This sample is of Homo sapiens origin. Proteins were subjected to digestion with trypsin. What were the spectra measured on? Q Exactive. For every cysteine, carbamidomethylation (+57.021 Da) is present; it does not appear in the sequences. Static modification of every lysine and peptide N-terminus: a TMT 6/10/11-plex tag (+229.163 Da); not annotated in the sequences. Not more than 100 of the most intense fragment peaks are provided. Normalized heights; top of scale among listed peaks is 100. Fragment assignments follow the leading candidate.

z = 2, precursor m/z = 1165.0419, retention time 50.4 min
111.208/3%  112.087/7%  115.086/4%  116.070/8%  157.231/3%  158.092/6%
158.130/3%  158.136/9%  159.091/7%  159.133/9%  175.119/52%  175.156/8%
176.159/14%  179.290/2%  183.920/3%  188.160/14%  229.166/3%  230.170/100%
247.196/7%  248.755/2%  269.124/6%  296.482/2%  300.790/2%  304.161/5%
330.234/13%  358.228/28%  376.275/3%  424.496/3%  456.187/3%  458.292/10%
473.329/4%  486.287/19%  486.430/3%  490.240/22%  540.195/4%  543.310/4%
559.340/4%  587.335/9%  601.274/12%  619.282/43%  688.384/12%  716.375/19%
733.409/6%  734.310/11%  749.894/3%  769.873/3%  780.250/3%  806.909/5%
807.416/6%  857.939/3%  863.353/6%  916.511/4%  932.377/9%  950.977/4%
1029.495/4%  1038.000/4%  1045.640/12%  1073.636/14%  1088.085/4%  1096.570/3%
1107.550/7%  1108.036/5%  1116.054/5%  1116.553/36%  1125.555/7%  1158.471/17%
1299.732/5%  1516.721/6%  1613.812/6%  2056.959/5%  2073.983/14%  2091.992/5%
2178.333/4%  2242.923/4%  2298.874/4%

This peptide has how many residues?
Residues: 14.

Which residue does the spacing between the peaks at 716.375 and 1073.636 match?
The residue mass of lysine (K) with a TMT 6/10/11-plex tag is 357.258, which matches the gap of 357.261.

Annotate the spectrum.
112.09 imm. R-17, 158.09 y1-17, 159.09 imm. W, 175.12 y1, 230.17 tag ion, 304.16 y2, 330.23 a1, 358.23 b1, 458.29 a2, 486.29 b2, 490.24 y3, 559.34 a3, 587.34 b3, 601.27 y4-18, 619.28 y4, 688.38 a4, 716.38 b4, 734.31 y5, 806.91 b10-98^2, 807.42 b10-98^2 M+1, 863.35 y6, 932.38 y7-98, 1045.64 a5, 1073.64 b5, 1116.05 prec-98^2, 1158.47 y9-98, 1299.73 b7

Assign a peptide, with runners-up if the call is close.
QQTEKPES[Phospho]EDEWER - 99%

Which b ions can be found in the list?
b1, b2, b3, b4, b5 and b7.

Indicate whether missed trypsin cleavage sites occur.
It has none.

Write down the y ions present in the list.
y1, y2, y3, y4, y5 and y6.